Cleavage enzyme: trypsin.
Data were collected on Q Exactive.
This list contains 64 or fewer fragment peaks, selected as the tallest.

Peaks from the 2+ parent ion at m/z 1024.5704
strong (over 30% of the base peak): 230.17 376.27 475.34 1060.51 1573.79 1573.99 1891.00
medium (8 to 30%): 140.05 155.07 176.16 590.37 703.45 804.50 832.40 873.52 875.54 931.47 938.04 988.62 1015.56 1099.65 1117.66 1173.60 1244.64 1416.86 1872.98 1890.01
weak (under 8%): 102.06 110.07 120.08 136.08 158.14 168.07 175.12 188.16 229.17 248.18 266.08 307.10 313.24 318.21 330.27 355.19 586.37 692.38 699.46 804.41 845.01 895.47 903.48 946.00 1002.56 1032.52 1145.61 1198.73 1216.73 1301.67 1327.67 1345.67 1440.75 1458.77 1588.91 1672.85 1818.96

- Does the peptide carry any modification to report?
  Affirmative: acetylation on the N-terminus, a TMT 6/10/11-plex tag on K5 and a TMT 6/10/11-plex tag on K14.

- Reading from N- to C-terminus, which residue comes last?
  It is lysine (K).

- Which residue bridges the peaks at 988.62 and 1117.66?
  The residue mass of glutamate (E) is 129.04, which matches the gap of 129.04.

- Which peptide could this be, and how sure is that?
  [+42.0106]-MEGDK[+229.1629]VEIATLDVK[+229.1629]
ID confidence: firm, 99%

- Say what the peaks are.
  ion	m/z
imm. E	102.06
tag ion	230.17
y1	376.27
y2	475.34
internal K[+229.1629]VE	586.37
y3	590.37
internal K[+229.1629]VEI	699.46
y4	703.45
a5	804.41
y5	804.50
b5	832.40
y11^2	845.01
y12^2	873.52
y6	875.54
a6	903.48
b6	931.47
y13^2	938.04
y7	988.62
precursor-H2O^2	1015.56
a7	1032.52
b7	1060.51
y8-H2O	1099.65
y8	1117.66
a8	1145.61
b8	1173.60
y9	1216.73
b9	1244.64
b10-H2O	1327.67
b10	1345.67
b11-H2O	1440.75
b11	1458.77
b12	1573.79
y10	1573.99
b13	1672.85

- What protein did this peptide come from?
  SHSP domain-containing protein (NEMVEDRAFT_v1g129111, A7SRS3), residues 1 to 14.